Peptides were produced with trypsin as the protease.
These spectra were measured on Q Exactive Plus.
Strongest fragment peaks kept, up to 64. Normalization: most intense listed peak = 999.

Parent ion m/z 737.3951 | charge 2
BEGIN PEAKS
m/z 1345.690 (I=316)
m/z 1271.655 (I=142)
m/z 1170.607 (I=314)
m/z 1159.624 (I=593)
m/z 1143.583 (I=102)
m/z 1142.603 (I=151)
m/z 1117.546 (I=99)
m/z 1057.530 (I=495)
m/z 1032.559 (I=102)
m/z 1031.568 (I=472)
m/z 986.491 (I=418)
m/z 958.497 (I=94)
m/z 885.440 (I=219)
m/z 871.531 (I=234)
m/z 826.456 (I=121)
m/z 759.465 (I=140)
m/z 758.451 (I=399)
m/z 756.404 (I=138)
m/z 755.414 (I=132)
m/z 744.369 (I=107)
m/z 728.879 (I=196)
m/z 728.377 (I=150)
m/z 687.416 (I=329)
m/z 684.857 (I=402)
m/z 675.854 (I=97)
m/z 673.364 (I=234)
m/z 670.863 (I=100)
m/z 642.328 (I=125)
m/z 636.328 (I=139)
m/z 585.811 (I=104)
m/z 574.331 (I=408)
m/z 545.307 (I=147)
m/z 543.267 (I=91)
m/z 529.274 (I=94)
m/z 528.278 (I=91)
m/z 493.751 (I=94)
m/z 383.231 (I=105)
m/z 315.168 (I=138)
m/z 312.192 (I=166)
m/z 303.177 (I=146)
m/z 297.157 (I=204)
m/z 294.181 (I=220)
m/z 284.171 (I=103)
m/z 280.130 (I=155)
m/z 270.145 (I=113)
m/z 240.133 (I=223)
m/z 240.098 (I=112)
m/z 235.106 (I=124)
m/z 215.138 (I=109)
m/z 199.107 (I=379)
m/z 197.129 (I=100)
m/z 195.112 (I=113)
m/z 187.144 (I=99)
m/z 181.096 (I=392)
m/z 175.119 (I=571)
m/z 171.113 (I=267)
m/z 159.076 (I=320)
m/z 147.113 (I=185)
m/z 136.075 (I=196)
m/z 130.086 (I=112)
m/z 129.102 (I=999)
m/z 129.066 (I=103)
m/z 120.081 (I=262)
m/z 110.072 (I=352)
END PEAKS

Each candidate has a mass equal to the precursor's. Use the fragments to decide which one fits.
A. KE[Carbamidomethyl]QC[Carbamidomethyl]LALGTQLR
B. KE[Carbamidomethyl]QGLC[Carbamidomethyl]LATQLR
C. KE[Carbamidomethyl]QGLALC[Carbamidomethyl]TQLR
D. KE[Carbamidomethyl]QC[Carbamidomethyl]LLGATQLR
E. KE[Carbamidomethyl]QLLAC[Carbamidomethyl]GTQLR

Answer: A

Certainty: 90%
Peak annotations:
y(1) 175.119
y(5) 574.331
y(6) 687.416
y(7) 758.451
y(8) 871.531
y(9) 1031.568
y(10) 1159.624
y(11) 1345.690
b(2) 315.168
y(10)-NH3 1142.603
b(2)-H2O 297.157
p-NH3²⁺ 728.879